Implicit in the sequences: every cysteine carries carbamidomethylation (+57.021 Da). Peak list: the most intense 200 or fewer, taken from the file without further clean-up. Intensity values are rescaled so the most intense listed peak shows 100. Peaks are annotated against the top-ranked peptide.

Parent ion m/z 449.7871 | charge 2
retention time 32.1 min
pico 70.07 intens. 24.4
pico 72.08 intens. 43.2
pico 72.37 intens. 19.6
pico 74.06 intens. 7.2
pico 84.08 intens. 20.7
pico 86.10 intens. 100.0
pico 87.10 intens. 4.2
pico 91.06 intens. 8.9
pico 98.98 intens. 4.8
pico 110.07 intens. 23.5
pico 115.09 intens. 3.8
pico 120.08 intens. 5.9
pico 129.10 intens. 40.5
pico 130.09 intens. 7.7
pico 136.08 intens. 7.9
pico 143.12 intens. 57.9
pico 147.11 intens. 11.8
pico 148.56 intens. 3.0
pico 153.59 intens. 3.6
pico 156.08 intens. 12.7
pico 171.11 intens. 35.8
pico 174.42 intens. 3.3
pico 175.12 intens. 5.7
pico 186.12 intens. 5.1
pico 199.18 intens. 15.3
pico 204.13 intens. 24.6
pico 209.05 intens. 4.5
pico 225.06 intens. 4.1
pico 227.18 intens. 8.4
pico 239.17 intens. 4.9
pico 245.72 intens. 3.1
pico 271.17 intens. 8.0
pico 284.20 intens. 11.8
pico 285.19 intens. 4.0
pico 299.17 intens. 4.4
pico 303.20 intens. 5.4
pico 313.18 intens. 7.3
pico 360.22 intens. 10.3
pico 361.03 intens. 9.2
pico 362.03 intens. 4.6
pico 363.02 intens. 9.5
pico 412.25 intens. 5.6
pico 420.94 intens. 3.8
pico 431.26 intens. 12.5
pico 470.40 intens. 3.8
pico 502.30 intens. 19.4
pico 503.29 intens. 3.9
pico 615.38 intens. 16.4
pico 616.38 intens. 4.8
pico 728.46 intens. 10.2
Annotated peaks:
* 147.11 = y1
* 204.13 = y2
* 303.20 = y3
* 360.22 = y4
* 431.26 = y5
* 502.30 = y6
* 615.38 = y7
* 728.46 = y8
* 171.11 = b2
* 284.20 = b3
* 129.10 = y1-H2O
* 130.09 = y1-NH3
* 186.12 = y2-H2O
* 285.19 = y3-H2O
* 143.12 = a2
* 199.18 = internal IL-CO
* 227.18 = internal IL
* 299.17 = internal AAGV
* 313.18 = internal LAAG
* 72.08 = imm(V)
* 84.08 = imm(K-NH3)
* 86.10 = imm(L/I)
* 87.10 = imm(L/I) iso1
* 503.29 = y6 iso1
Candidate: AVILAAGVGK
Posterior probability: 99%
Close rivals: none
Mods: none
Calculated mass: 897.5648 Da
Precursor mass error: -5.7 ppm
Explained intensity: 71%
Bonds covered: 8 of 9
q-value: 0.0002
Protein match: Putative Sugar nucleotidyltransferase (NITMOv2_0604, A0A0K2G7Y4)
Species: Nitrospira moscoviensis
Observed mass: 897.560 Da
Order taken from the database: A1-V2

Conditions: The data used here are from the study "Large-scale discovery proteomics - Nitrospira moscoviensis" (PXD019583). Sample origin: Nitrospira moscoviensis. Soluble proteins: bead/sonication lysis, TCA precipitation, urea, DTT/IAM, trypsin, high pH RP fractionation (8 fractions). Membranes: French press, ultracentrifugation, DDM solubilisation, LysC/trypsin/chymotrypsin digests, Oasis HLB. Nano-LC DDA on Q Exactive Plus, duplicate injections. Enzyme: trypsin.